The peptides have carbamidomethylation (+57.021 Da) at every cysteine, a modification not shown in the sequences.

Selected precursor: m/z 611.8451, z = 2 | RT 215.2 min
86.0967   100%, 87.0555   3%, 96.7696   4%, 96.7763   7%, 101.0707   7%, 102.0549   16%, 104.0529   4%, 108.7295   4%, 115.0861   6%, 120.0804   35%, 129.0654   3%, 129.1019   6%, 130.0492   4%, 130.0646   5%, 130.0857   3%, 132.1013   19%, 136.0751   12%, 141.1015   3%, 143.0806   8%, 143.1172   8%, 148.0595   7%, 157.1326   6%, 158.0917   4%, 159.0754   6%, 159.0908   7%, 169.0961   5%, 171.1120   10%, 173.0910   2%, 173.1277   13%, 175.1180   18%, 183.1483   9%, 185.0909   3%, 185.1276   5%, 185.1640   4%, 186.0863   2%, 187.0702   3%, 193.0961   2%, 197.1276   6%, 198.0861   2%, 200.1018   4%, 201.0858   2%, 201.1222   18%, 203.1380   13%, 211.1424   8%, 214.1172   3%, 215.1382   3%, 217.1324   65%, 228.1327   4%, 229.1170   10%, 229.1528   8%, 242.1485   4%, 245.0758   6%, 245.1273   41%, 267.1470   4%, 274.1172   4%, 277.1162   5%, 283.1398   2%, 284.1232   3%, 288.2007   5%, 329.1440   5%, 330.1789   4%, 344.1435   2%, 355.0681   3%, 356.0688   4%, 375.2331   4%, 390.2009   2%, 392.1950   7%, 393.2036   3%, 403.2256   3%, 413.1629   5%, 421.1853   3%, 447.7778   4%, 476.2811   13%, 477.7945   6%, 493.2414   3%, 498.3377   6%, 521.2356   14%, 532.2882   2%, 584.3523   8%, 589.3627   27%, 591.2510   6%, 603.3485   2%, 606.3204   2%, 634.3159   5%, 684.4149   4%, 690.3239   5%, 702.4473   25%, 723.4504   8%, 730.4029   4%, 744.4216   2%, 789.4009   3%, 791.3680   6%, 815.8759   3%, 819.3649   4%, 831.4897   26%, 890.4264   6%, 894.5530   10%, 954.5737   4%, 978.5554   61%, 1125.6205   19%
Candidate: PFFEIITSIR (prob. 99%)
Modifications: none
Chemical formula: C59H91N13O15
Measured neutral mass: 1221.676 Da
Order not fixed by the main ion series: none
Annotation: 175.1180 (y1), 288.2007 (y2), 375.2331 (y3), 476.2811 (y4), 589.3627 (y5), 702.4473 (y6), 831.4897 (y7), 978.5554 (y8), 1125.6205 (y9), 245.1273 (b2), 392.1950 (b3), 521.2356 (b4), 634.3159 (b5), 158.0917 (y1-NH3), 217.1324 (a2), 493.2414 (a4), 173.1277 (internal SI-CO), 197.1276 (internal IT-H2O), 201.1222 (internal SI), 215.1382 (internal IT), 277.1162 (internal FE), 390.2009 (internal FEI), 86.0967 (imm. L/I), 102.0549 (imm. E), 120.0804 (imm. F)

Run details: The protease here was trypsin. Instrument: Q Exactive; fragmentation: HCD.